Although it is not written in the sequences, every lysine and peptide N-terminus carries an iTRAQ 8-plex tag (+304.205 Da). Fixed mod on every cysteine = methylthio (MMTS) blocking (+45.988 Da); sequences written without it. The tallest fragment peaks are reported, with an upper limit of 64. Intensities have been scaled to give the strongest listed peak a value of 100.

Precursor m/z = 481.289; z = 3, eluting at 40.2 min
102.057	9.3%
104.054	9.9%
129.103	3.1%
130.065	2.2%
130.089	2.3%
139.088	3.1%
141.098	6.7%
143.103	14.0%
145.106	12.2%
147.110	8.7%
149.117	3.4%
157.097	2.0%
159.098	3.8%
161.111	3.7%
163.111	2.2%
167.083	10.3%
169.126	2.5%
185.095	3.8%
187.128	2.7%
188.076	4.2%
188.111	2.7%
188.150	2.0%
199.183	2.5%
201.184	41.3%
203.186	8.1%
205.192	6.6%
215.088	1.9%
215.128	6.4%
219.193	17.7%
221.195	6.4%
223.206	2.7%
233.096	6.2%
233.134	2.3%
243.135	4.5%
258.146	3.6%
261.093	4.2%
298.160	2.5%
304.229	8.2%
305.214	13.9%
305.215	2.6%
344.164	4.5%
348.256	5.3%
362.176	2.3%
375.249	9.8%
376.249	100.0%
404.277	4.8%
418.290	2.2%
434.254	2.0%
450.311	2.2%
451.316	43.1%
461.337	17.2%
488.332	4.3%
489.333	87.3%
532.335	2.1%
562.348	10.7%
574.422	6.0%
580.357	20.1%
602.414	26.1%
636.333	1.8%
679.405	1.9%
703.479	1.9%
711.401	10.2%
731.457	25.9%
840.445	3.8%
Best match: ALIEMEK
Conf.: 0.99
Modified residues: only the fixed ones | Molecular formula: C50[13C]14H112N14[15N]2O18S | Monoisotopic mass: 1440.8472 Da | Backbone bonds with an ion: 6 of 6 | Protein match: Non-POU domain-containing octamer-binding protein (NONO, Q15233) | Position in protein: 273-279
Peak identities: {"y1": 451.316, "y2": 580.357, "y3": 711.401, "y4": 840.445, "b1": 376.249, "b2": 489.333, "b3": 602.414, "b4": 731.457, "y2-H2O": 562.348, "a1": 348.256, "a2": 461.337, "a3": 574.422, "int(IE)": 243.135, "imm(M)": 104.054, "cleaved tag": 305.214}

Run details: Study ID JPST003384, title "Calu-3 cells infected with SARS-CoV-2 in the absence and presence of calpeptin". The sample was taken from Homo sapiens. Conditions of this sample: strain: Calu-3; material: cells. The enzyme used for digestion was trypsin. Instrument used: TripleTOF 5600.